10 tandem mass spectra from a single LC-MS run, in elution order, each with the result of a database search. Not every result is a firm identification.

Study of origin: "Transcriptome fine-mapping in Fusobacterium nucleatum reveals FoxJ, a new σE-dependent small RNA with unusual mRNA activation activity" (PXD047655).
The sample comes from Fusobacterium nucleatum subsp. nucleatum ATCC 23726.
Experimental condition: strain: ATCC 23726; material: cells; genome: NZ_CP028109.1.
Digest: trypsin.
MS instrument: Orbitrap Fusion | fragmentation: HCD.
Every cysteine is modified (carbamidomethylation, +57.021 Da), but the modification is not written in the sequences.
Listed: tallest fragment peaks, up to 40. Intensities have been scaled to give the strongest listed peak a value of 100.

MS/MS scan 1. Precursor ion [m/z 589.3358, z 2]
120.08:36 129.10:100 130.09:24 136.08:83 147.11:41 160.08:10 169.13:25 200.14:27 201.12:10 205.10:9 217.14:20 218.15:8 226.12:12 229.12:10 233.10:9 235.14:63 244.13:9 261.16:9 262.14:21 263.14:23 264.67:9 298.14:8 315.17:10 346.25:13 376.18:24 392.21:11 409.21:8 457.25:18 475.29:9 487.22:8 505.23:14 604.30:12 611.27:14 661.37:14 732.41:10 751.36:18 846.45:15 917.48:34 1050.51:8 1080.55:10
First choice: KADIFVKNDK
Probability correct: 0.70
Fragment ions: 147.11 y1+, 262.14 y2+, 376.18 y3+, 200.14 b2+, 315.17 b3+, 129.10 y1-H2O+, 130.09 y1-NH3+, 244.13 y2-H2O+, 732.41 y6-H2O+, 298.14 b3-NH3+, 120.08 imm. F
Probable second peptide in the scan: VYANAWEAKK, charge 2, m/z 590.31; its peaks: 263.14 b2+, 346.25 y3+, 475.29 y4+, 661.37 y5+, 846.45 y7+, 917.48 y8+, 1080.55 y9+

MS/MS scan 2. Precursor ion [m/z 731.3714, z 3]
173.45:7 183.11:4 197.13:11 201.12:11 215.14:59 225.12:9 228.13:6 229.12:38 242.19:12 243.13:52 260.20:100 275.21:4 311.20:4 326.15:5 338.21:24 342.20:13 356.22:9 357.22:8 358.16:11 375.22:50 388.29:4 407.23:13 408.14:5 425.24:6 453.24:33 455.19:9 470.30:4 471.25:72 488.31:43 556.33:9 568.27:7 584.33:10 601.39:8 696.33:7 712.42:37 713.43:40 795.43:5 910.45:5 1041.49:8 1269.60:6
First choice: TSHEIQKVEVMDYEDLKK
Probability correct: 0.85
Formula: C95H154N24O33S
Calculated monoisotopic mass: 2191.0831 Da
Explained intensity: 8%
Order not fixed by the main ion series: T1-H3, K7-V8, E9-V10, Y13-D15
Fragment ions: 275.21 y2+, 388.29 y3+, 795.43 y6+, 910.45 y7+, 1041.49 y8+, 1269.60 y10+, 326.15 b3+, 455.19 b4+, 568.27 b5+, 696.33 b6+

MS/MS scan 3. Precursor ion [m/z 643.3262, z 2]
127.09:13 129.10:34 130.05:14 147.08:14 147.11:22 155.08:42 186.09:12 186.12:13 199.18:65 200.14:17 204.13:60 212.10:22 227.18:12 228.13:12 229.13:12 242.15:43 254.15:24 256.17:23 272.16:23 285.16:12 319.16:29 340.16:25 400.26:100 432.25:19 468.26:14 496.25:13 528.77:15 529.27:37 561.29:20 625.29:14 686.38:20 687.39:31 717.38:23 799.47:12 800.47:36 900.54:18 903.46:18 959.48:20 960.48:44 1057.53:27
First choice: SAIANVINNNQQ
Probability correct: 0.20
Lower-ranked matches: INFREEAFMK picked at isotope +1 [0.10]
Fragment ions (best match): 147.08 y1+, 272.16 b3+, 130.05 y1-NH3+, 254.15 b3-H2O+

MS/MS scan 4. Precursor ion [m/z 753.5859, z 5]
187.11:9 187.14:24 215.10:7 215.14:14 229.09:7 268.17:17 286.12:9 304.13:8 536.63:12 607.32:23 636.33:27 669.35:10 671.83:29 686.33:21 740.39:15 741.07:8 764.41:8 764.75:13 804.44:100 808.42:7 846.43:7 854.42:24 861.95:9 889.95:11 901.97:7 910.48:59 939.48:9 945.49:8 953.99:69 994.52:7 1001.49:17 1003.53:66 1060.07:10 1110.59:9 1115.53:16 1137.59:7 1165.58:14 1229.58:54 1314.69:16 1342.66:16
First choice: (-17.03)-QLGM(+15.99)TRPAFGGNLMATIVSPDHRPQMATVRPGVMK
Probability correct: 0.90
Formula: C162H267N49O46S4
Calculated monoisotopic mass: 3762.8943 Da
Explained intensity: 88%
Order not fixed by the main ion series: Q1-R6, H22-K35
Fragment ions: 804.44 y14++, 536.63 y14+++, 861.95 y15++, 910.48 y16++, 607.32 y16+++, 953.99 y17++, 636.33 y17+++, 1003.53 y18++, 669.35 y18+++, 1060.07 y19++, 1110.59 y20++, 764.41 y21+++, 994.52 y28+++, 686.33 b6+, 854.42 b8+, 1001.49 b9+, 1115.53 b11+, 1229.58 b12+, 1342.66 b13+, 671.83 b13++, 901.97 y16-NH3++, 945.49 y17-NH3++, 1137.59 y21-NH3++, 1165.58 b12-CH4SO+, 187.11 internal-VS, 187.14 internal-TI-CO, 215.14 internal-TI, 229.09 internal-GGN, 286.12 internal-MAT-H2O, 304.13 internal-MAT, 764.75 y21+++ iso1

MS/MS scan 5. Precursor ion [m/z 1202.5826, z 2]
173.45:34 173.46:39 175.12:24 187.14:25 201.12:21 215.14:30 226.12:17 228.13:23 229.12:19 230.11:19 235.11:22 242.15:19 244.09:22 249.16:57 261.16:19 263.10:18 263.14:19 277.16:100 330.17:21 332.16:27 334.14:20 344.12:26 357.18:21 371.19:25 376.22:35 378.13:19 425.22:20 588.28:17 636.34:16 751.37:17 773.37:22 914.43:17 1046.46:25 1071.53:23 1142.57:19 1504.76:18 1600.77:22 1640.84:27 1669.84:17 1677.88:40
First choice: no peptide assigned

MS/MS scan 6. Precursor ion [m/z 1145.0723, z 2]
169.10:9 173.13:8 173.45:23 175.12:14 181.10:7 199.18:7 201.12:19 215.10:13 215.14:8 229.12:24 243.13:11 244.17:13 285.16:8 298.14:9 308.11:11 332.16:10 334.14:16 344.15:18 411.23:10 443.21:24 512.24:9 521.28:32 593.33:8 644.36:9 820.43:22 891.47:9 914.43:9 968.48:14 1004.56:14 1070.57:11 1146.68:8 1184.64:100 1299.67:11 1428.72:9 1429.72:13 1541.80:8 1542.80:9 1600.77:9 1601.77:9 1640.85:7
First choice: unidentified

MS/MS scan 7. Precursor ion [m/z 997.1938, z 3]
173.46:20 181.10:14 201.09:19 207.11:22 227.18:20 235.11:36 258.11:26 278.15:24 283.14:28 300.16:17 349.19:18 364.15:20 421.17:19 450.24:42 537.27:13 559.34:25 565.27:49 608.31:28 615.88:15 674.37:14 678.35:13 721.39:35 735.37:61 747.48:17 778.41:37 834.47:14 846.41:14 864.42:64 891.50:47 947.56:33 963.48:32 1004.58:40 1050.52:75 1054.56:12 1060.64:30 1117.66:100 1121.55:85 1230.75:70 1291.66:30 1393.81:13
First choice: not identified

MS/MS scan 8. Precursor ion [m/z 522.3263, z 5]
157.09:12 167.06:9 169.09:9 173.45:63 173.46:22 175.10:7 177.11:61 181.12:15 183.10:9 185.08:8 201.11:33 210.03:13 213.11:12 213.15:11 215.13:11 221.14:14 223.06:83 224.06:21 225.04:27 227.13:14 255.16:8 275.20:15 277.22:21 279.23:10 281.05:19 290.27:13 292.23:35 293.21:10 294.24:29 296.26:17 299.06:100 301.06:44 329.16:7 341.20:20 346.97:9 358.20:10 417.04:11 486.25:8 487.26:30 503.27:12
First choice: not identified

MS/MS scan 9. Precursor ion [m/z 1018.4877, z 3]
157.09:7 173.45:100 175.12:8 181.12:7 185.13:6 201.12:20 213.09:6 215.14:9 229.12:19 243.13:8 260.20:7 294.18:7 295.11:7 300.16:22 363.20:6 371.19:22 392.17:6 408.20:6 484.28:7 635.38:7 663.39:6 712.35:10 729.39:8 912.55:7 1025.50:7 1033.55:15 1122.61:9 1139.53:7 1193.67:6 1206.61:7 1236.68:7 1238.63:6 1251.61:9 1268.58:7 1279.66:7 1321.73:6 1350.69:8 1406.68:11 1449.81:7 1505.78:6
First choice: MYLAGYYPGVTIEDIVENTGFEIDTSR
Probability correct: 0.90
Formula: C137H205N31O46S
Calculated monoisotopic mass: 3052.4376 Da
Explained intensity: 11%
Order not fixed by the main ion series: M1-Y2, A4-V16, T19-D24, T25-S26
Fragment ions: 175.12 y1+, 363.20 y3+, 1025.50 y9+, 1139.53 y10+, 1268.58 y11+, 295.11 b2+, 408.20 b3+

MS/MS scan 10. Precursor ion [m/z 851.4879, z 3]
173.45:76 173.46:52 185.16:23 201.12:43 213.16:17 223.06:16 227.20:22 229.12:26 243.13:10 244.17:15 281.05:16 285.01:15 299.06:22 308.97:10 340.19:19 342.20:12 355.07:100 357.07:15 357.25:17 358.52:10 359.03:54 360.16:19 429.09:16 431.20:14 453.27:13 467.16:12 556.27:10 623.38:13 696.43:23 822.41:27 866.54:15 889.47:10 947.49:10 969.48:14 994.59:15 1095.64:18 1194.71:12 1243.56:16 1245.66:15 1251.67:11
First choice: no peptide assigned